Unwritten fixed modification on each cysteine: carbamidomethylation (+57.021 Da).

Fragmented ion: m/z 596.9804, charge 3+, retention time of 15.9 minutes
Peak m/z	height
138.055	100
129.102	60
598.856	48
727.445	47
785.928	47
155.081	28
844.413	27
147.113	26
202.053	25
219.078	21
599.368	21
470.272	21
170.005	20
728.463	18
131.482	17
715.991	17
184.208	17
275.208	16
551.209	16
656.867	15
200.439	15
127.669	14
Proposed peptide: AM[+15.9949]GTTDVRVDPQLNKK
Match confidence: highly likely, 90%
Calculated mass: 1787.9200 Da; Matched intensity: 49%; Bond coverage: 5 of 15; From protein: 60S ribosomal protein L31 (ASPBRDRAFT_40945, A0A1L9UNZ5); Location: 24-39; Precursor neutral mass: 1787.919 Da; Order taken from the database: A1-M2, G3-D6, V7-D10, P11-N14
Marked peaks:
mz,ion
147.113,y1 +K
275.208,y2 +K
727.445,y6
598.856,y10^2
785.928,y14^2
219.078,b2 +AM[+15.9949]
129.102,y1-H2O
155.081,b2-CH4SO
470.272,DVRV internal

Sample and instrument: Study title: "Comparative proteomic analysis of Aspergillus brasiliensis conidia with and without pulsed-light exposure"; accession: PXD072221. The material is from Aspergillus brasiliensis CBS 101740. Sample conditions: strain: CBS 101740; material: conidia; treatment: pulsed light; dose: 1.24 J/cm2. The proteins had been digested by trypsin. Note that the instrument was Q Exactive HF.